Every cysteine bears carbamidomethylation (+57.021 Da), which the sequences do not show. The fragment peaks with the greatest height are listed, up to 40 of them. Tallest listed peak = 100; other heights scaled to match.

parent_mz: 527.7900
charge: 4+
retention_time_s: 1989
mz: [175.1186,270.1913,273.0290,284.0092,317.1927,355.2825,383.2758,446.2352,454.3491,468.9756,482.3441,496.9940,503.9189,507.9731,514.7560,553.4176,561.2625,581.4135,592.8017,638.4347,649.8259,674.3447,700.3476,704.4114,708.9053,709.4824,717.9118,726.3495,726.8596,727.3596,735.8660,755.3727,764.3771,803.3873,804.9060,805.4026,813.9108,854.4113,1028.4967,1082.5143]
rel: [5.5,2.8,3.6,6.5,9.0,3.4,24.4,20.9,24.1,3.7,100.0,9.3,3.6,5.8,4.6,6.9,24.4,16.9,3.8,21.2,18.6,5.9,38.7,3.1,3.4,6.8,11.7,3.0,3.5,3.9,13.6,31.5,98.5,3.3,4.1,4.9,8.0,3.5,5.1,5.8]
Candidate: RILVVGATNRPQEIDEAAR, fairly confident, 90%
Formula: C89H154N30O29; Protein's organism: Homo sapiens; Order not shown by the fragments: R1-I2, P11-Q12
Peaks accounted for: 482.3441 b_4, 764.3771 y_14(2+), 700.3476 y_12(2+), 755.3727 y_14-H2O(2+), 383.2758 b_3, 561.2625 y_5, 454.3491 a_4, 638.4347 b_6, 446.2352 y_4, 649.8259 y_11(2+), 581.4135 b_5, 735.8660 y_13(2+), 717.9118 b_13(2+), 317.1927 y_3, 813.9108 y_15(2+), 553.4176 a_5, 674.3447 y_6, 175.1186 y_1, 1028.4967 y_9, 805.4026 y_15-NH3(2+), 514.7560 y_9(2+), 804.9060 y_15-H2O(2+), 727.3596 y_13-NH3(2+), 592.8017 y_10(2+), 726.8596 y_13-H2O(2+), 355.2825 a_3, 708.9053 b_13-H2O(2+), 803.3873 y_7, 270.1913 b_2

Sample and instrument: The sample material stems from Homo sapiens. Spectra were acquired by HCD fragmentation.